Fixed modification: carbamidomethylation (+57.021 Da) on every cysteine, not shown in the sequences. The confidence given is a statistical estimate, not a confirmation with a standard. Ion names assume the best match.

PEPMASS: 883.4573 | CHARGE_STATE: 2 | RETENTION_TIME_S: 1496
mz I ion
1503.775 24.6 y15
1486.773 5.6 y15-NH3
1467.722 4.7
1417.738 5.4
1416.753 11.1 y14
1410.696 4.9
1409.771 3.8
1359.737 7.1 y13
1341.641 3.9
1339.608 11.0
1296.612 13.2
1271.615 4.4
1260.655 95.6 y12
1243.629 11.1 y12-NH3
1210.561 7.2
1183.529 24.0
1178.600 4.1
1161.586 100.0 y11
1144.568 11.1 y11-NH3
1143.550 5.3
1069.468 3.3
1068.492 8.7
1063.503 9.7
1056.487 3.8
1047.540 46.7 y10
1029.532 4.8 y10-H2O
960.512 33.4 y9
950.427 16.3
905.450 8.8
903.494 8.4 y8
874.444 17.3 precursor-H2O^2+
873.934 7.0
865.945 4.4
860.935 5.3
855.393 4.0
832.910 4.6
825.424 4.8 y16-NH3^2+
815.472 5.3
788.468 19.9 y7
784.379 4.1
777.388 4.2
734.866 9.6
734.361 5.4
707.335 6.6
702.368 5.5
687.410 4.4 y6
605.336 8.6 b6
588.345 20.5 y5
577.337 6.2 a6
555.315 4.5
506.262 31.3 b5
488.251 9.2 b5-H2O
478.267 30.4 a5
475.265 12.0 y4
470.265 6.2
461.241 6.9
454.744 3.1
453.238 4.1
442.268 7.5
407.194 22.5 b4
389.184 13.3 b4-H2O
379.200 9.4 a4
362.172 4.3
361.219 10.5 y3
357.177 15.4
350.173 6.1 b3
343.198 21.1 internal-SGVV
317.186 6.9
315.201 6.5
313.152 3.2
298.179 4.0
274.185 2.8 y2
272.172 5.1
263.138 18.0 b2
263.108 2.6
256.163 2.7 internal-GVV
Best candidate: VYSGVVNSGDTVLNSVR (prob. 0.99)
Mods: none; Molecular formula: C75H124N22O27; Calculated monoisotopic mass: 1764.9006 Da; Precursor mass error: -0.3 ppm; Matched intensity: 69%; Backbone bonds with an ion: 14 of 16; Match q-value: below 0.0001; Measured neutral mass: 1764.900 Da

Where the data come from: Enzyme used for proteolysis: trypsin. Instrument used: Orbitrap Exploris 480. Fragmentation used: HCD.